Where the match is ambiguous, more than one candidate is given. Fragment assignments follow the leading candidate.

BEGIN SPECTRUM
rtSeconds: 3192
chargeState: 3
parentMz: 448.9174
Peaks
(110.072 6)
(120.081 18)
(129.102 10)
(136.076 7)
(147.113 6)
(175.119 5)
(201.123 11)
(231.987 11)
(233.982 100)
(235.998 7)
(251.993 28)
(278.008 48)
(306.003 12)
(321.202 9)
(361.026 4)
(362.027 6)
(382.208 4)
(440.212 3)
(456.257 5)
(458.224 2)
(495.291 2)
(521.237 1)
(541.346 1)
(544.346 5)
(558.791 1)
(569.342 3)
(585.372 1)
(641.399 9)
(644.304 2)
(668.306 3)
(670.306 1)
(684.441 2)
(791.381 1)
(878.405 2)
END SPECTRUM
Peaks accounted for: 147.113 y1; 544.346 y5; 641.399 y6; 321.202 y6++; 129.102 y1-H2O; 458.224 b5-H2O
Rank 1: LTSSSIDPGLNIK, probability 0.90
Formula: C58H101N15O21 | From protein: Deoxynucleotidyltransferase terminal-interacting protein 2 (Dnttip2, Q8R2M2) | Species: Mus musculus

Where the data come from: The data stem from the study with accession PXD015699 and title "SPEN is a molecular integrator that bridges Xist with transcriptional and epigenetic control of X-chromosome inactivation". Source species: Mus musculus. Sample conditions: material: nuclear extract; extract: GFP-trap immunoprecipitate. Peptides were produced with trypsin as the protease. The measurements used Q Exactive HF-X as the mass spectrometer and HCD for fragmentation.